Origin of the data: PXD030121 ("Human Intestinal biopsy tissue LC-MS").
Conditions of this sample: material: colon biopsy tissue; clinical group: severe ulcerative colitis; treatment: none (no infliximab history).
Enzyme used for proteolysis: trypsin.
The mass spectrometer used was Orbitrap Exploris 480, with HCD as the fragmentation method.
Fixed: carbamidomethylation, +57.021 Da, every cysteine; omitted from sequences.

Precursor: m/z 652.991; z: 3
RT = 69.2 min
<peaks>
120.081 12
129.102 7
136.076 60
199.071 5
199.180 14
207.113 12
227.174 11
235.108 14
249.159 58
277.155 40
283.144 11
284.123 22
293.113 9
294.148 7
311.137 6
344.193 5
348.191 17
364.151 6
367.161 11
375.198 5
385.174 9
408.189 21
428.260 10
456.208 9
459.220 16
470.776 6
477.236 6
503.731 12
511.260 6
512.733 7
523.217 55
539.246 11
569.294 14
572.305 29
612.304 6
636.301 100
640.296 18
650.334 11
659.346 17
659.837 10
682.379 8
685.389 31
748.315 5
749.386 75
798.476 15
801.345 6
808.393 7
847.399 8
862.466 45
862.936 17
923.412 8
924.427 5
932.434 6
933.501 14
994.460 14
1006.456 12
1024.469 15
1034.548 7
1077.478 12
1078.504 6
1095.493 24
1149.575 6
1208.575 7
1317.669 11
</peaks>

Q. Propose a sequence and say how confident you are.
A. LYAYEPADTALLLDNM(+15.99)K, 99%

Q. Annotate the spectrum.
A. 129.102 is y1-H2O; 136.076 is imm. Y; 199.180 is int LL-CO; 207.113 is int YA-CO; 227.174 is int LL; 235.108 is int YA; 249.159 is a2; 277.155 is b2; 284.123 is int PAD; 293.113 is int YE; 294.148 is y2; 344.193 is y3-CH4SO; 348.191 is b3; 364.151 is int AYE; 375.198 is y6++; 385.174 is int PADT; 408.189 is y3; 456.208 is int PADTA; 459.220 is y4-CH4SO; 511.260 is b4; 523.217 is y4; 569.294 is int PADTAL; 572.305 is y5-CH4SO; 612.304 is a5; 636.301 is y5; 640.296 is b5; 650.334 is y12-H2O++; 659.346 is y12++; 685.389 is y6-CH4SO; 749.386 is y6; 808.393 is b7; 862.466 is y7; 923.412 is b8; 933.501 is y8; 1006.456 is b9-H2O; 1024.469 is b9; 1034.548 is y9; 1077.478 is b10-H2O; 1095.493 is b10; 1149.575 is y10; 1208.575 is b11; 1317.669 is y12